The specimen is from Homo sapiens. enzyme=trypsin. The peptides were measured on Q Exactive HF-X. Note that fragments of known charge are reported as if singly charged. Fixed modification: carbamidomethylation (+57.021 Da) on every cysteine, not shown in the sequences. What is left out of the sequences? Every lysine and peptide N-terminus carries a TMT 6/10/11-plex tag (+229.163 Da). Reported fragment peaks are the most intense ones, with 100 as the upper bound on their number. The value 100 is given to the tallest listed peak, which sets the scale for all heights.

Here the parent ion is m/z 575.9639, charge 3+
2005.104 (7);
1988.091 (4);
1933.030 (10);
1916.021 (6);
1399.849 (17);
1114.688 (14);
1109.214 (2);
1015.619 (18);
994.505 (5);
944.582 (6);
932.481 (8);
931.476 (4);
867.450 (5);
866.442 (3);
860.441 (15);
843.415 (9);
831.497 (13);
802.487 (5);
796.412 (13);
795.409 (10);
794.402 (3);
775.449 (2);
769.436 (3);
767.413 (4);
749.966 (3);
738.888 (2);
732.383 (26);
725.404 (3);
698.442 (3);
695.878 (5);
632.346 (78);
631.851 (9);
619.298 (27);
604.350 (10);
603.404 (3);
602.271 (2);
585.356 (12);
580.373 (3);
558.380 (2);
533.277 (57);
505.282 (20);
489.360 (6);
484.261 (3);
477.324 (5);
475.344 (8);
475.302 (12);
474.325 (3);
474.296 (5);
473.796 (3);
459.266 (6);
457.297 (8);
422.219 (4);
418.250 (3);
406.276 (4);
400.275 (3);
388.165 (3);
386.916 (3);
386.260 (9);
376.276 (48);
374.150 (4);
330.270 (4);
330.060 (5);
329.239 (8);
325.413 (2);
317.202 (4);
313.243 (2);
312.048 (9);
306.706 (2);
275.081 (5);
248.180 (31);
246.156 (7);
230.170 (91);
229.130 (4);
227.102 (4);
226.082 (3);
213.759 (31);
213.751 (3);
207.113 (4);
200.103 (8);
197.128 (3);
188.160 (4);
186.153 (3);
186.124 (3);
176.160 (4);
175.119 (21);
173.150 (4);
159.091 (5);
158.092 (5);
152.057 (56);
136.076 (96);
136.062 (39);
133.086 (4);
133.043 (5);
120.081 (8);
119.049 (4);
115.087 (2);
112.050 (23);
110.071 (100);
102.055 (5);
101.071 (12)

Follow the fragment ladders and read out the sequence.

For precursor m/z 575.9639 and charge 3+: neutral mass 1724.870 Da.

y series, C-terminal residue first, counted from water plus a proton (19.018):
y1 175.119: +156.101 = R
y2 246.156: +71.037 = A
y4 459.266: +213.110 = a gap that could be G + R, or N + V
y5 619.298: +160.032 = C(+57.02)
y6 732.383: +113.085 = L/I
y7 860.441: +128.058 = Q
y8 931.476: +71.035 = A
What is left from the last y ion to MH+: 794.40 = a gap, left open

b ions in order from the N-terminus, measured from a proton (1.007):
b1 317.202: +316.195 = S with the terminal +229.16
b3 533.277: +216.075 = a gap that could be D + T, or E + S
b4 632.346: +99.069 = V
b5 795.409: +163.063 = Y
b6 866.442: +71.033 = A
b7 994.505: +128.063 = Q

So far the sequence reads S[gap 216.075]VYAQLC[gap 213.110]AR, with masses in place of the unread parts. Each L may be isoleucine.

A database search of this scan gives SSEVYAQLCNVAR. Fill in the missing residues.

- SE: calculated 216.075, observed 216.075
- NV: calculated 213.111, observed 213.110
Calculated mass 1724.872 Da; observed 1724.870 Da.

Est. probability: 99%
Annotation: 136.076 (imm Y), 230.170 (cleaved tag), 632.346 (b4), 533.277 (b3), 619.298 (y5), 732.383 (y6), 175.119 (y1), 505.282 (a3), 860.441 (y7), 101.071 (imm Q), 795.409 (b5), 604.350 (a4), 843.415 (y7-NH3), 246.156 (y2), 459.266 (y4), 158.092 (y1-NH3), 102.055 (imm E), 133.043 (imm C(cam)), 994.505 (b7), 931.476 (y8), 317.202 (b1), 767.413 (a5), 374.150 (int CNV), 229.130 (y2-NH3), 866.442 (b6), 388.165 (int LCN), 602.271 (y5-NH3)